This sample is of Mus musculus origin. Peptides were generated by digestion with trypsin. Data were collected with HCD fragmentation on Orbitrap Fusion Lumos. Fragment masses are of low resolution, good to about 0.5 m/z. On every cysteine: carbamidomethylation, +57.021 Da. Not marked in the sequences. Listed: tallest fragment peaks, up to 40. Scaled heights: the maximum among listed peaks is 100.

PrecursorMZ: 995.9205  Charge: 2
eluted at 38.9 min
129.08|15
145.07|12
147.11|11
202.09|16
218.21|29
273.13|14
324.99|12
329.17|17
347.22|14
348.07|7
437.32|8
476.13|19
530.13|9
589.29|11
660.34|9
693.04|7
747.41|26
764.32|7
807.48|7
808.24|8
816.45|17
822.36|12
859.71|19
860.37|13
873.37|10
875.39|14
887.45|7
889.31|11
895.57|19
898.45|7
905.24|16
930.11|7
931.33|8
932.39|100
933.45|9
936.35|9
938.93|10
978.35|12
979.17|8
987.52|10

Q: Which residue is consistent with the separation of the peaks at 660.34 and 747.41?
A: Difference 87.07, in line with serine (S) (residue mass 87.03).

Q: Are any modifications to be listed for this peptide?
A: Nope.

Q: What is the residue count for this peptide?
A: 18 amino acid residues.

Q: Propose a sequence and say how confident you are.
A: NSASSCDQEHQSALEEAK
How sure: 0.99

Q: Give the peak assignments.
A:
* 129.08 = y1-H2O
* 147.11 = y1
* 202.09 = b2
* 218.21 = y2
* 273.13 = b3
* 329.17 = y3-H2O
* 347.22 = y3
* 476.13 = y4
* 589.29 = y5
* 660.34 = y6
* 747.41 = y7
* 807.48 = y14-H2O(2+)
* 816.45 = y14(2+)
* 822.36 = a8
* 875.39 = y8
* 887.45 = b16(2+)
* 895.57 = y16(2+)
* 930.11 = y17-H2O(2+)
* 938.93 = y17(2+)

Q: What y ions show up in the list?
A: y1, y2, y3, y4, y5, y6, y7, y8, y14, y16 and y17.